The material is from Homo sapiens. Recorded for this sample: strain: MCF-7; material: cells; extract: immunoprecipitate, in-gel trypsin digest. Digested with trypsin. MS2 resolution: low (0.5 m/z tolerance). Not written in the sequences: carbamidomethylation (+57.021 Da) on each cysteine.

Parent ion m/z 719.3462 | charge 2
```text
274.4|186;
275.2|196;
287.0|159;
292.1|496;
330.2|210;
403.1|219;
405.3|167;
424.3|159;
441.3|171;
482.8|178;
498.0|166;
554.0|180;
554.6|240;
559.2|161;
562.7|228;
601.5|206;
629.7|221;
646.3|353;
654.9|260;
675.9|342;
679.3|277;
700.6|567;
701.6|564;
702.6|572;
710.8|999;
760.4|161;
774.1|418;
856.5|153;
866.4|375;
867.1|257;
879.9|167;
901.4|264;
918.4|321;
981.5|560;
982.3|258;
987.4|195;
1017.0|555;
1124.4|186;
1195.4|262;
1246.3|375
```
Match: ELAE[+14.0157]DGYSGVEVR
ID confidence: 90%
PTMs: methylation on E4 | Monoisotopic mass: 1436.6783 Da | Precursor mass error: -0.3 ppm | Backbone bonds with an ion: 10 of 12 | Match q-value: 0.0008 | Protein: Small ribosomal subunit protein uS3 (RPS3, P23396) | Position in protein: 28-40 | Observed mass: 1436.678 Da | Order taken from the database: G9-V10, V12-R13
Assignments:
```text
274.4|186 = y2;
275.2|196 = ?;
287.0|159 = ?;
292.1|496 = ?;
330.2|210 = ?;
403.1|219 = y3;
405.3|167 = y7(2+);
424.3|159 = ?;
441.3|171 = ?;
482.8|178 = ?;
498.0|166 = ?;
554.0|180 = y10-H2O(2+) or b5-H2O;
554.6|240 = ?;
559.2|161 = y5;
562.7|228 = y10(2+);
601.5|206 = ?;
629.7|221 = ?;
646.3|353 = y6;
654.9|260 = y12(2+);
675.9|342 = ?;
679.3|277 = ?;
700.6|567 = ?;
701.6|564 = ?;
702.6|572 = ?;
710.8|999 = ?;
760.4|161 = ?;
774.1|418 = ?;
856.5|153 = ?;
866.4|375 = y8;
867.1|257 = ?;
879.9|167 = ?;
901.4|264 = ?;
918.4|321 = b9-H2O;
981.5|560 = y9;
982.3|258 = ?;
987.4|195 = ?;
1017.0|555 = ?;
1124.4|186 = y10;
1195.4|262 = y11;
1246.3|375 = ?
```